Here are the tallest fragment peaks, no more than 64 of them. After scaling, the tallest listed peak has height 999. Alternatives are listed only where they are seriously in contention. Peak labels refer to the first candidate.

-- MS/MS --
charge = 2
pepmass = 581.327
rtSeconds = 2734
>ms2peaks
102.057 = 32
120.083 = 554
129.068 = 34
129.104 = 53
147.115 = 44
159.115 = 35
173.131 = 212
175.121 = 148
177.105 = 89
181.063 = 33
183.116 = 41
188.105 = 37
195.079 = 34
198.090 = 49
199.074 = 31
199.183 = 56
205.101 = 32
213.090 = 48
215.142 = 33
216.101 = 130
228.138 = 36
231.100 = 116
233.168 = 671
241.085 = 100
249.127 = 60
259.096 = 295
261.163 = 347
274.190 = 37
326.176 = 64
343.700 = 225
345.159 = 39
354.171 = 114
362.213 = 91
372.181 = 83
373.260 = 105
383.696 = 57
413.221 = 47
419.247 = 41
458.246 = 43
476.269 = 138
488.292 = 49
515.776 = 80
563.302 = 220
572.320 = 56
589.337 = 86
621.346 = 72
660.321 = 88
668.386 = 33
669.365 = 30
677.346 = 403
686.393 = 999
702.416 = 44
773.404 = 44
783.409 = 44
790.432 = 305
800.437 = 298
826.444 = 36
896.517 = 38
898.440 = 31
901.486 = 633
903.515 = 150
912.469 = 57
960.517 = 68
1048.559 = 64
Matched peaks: 175.121 (y1 +R), 274.190 (y2 +V), 373.260 (y3 +V), 488.292 (y4 +D), 589.337 (y5 +T), 686.393 (y6 +P), 343.700 (y6^2), 800.437 (y7 +N), 901.486 (y8 +T), 1048.559 (y9 +F), 261.163 (b2 +LF), 362.213 (b3 +T), 668.386 (y6-H2O), 669.365 (y6-NH3), 783.409 (y7-NH3), 515.776 (y9-H2O^2), 458.246 (b4-H2O), 233.168 (a2), 572.320 (p-H2O^2), 188.105 (int TN-CO), 198.090 (int TN-H2O), 216.101 (int TN), 249.127 (int FT), 120.083 (F immonium)
Candidate: LFTNPTDVVR (very high)
Modifications: none
Protein: Fructose-specific PTS enzymes: IIB component (levE, A0A2X0QLZ7)
Location: 82-91
Organism: Brochothrix thermosphacta
Termini: one end was not made by the enzyme
Residues whose order the peaks leave open: none

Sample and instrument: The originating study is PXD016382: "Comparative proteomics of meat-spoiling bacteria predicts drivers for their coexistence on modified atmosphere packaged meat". Digestion enzyme: trypsin. Instrument used: Q Exactive HF-X. Fragmentation used: HCD.